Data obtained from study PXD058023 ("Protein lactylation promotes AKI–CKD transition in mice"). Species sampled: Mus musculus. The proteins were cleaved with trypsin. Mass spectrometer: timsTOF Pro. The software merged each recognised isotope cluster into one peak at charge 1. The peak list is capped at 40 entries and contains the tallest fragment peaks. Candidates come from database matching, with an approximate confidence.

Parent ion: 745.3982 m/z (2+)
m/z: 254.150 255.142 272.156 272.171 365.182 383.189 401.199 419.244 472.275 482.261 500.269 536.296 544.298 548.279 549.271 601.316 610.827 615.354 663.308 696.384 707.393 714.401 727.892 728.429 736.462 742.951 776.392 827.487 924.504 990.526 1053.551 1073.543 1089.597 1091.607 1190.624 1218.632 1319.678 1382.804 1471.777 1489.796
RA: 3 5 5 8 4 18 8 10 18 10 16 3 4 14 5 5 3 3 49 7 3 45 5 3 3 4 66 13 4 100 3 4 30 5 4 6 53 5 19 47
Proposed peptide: GLTEVK(+86.04)IDEFPR - 0.90
Modifications: hydroxyisobutyrylation on K6 | Molecular formula: C67H108N16O22 | Monoisotopic mass: 1488.7824 Da | Precursor mass error: -0.4 ppm | Share of listed intensity explained: 89% | Bond coverage: 9 of 11
Ion assignments:
* 272.171 = y2+
* 419.244 = y3+
* 548.279 = y4+
* 663.308 = y5+
* 776.392 = y6+
* 990.526 = y7+
* 1089.597 = y8+
* 1319.678 = y10+
* 272.156 = b3+
* 401.199 = b4+
* 500.269 = b5+
* 714.401 = b6+
* 827.487 = b7+
* 1218.632 = b10+
* 255.142 = y2-NH3+
* 536.296 = y8-H2O++
* 601.316 = y9-NH3++
* 254.150 = b3-H2O+
* 383.189 = b4-H2O+
* 482.261 = b5-H2O+
* 696.384 = b6-H2O+
* 924.504 = b8-H2O+
* 1053.551 = b9-H2O+
* 472.275 = a5+
* 1190.624 = a10+
* 1489.796 = precursor+
* 544.298 = int(TEVK(+86.04))